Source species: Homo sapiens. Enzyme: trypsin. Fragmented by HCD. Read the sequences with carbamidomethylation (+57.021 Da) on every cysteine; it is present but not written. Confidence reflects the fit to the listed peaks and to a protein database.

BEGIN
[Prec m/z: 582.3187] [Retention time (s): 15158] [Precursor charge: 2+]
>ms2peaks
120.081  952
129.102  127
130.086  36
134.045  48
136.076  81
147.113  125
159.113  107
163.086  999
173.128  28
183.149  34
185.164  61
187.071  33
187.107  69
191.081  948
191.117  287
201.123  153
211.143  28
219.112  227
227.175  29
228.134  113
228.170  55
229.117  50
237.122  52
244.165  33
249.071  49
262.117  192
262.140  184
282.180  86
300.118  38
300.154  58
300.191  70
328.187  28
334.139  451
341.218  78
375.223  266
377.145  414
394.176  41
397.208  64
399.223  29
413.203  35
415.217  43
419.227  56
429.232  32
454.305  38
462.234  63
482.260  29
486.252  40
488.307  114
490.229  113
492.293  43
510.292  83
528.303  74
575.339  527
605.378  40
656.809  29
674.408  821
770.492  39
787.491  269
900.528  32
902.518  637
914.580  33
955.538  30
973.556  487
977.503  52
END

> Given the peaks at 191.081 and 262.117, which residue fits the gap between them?
The step is 71.036; alanine (A) has residue mass 71.037 and matches it.

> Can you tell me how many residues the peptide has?
It has 10 residues.

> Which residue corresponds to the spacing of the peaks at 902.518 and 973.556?
The difference is 71.038, which corresponds to alanine (A), residue mass 71.037.

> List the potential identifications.
#1 (+43.01)-FADIVSILDK (confidence 99%)

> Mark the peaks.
[(120.081, "F immonium"), (129.102, "y1-H2O"), (130.086, "y1-NH3"), (147.113, "y1"), (159.113, "int. VS-CO"), (163.086, "a1"), (173.128, "int. SI-CO"), (187.071, "int. AD"), (187.107, "int. VS"), (191.081, "b1"), (201.123, "int. SI"), (227.175, "int. IL"), (229.117, "int. DI"), (262.117, "b2"), (262.140, "y2"), (282.180, "int. IVS-H2O"), (300.154, "int. ADI"), (300.191, "int. IVS"), (328.187, "int. DIV"), (375.223, "y3"), (377.145, "b3"), (399.223, "int. ADIV"), (415.217, "int. DIVS"), (429.232, "int. SILD"), (462.234, "a4"), (488.307, "y4"), (490.229, "b4"), (575.339, "y5"), (674.408, "y6"), (787.491, "y7"), (902.518, "y8"), (955.538, "y9-H2O"), (973.556, "y9")]

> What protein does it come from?
Ephrin type-A receptor 2 (EPHA2, P29317), residues 864 to 873.

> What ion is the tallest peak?
The peak at m/z 163.086 is the ion a1, which here means the first residue (F), charge 1+, minus CO.

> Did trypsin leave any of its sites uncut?
Zero.